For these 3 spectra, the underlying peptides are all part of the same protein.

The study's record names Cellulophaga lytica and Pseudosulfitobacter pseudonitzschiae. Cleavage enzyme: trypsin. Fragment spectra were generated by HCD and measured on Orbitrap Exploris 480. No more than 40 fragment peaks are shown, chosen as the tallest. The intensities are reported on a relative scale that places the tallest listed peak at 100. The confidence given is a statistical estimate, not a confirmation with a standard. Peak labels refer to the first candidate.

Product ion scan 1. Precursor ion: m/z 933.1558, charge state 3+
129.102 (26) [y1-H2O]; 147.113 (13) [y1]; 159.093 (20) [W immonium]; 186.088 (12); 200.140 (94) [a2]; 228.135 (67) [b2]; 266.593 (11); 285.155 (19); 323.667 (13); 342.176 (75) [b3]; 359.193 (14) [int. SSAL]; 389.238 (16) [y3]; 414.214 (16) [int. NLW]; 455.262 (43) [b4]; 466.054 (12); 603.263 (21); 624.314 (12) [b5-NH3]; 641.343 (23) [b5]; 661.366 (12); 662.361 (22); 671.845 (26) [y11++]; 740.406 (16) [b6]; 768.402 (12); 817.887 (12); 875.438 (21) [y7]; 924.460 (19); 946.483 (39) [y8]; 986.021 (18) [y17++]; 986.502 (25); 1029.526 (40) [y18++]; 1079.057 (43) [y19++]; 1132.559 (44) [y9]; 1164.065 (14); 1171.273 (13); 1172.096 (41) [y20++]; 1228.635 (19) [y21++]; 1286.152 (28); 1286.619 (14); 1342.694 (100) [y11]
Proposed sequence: NINLWVSSALEDLPIWADENKLEK
Probability correct: 99%

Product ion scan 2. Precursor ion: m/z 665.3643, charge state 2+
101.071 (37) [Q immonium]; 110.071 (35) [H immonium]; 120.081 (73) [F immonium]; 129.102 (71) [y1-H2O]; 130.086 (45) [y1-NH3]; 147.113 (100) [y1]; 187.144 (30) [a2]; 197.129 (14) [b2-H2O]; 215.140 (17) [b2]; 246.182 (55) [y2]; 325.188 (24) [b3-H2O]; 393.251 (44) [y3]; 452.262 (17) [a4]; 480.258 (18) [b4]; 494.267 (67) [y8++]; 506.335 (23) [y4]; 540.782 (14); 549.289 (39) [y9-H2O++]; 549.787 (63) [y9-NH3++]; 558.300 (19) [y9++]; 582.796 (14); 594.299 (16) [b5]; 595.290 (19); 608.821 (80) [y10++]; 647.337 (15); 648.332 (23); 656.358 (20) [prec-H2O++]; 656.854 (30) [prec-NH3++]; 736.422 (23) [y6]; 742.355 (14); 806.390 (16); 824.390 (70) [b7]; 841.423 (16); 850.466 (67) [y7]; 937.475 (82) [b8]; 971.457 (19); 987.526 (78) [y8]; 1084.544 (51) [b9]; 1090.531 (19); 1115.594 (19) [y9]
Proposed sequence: ITQHNTEIFVK
Probability correct: 99%

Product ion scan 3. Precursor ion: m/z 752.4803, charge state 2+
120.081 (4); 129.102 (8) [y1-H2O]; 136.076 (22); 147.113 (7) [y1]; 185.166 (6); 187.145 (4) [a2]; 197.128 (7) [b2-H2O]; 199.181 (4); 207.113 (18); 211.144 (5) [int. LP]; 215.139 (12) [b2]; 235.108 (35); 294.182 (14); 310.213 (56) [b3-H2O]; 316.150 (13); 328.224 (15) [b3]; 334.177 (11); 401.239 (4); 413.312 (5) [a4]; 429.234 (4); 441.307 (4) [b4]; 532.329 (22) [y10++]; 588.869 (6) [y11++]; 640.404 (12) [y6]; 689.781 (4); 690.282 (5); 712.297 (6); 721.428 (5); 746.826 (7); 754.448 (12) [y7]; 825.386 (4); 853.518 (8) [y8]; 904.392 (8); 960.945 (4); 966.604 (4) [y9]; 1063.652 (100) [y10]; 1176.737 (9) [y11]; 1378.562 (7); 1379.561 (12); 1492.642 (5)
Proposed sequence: LTILPLVNPISPVK
Probability correct: 99%
Probably mixed in: YAVLSDILGDEDHLGDMDFK (3+, m/z 751.69): 235.108 (b2), 294.182 (y2), 334.177 (b3), 712.297 (y6), 825.386 (y7), 1378.562 (y12)

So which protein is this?
histidine kinase (Celly_2353, F0RGW8, Cellulophaga lytica).

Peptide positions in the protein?
ITQHNTEIFVK (485-495), NINLWVSSALEDLPIWADENKLEK (944-967), LTILPLVNPISPVK (996-1009).

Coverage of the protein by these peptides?
4%, that is 49 of 1377 residues.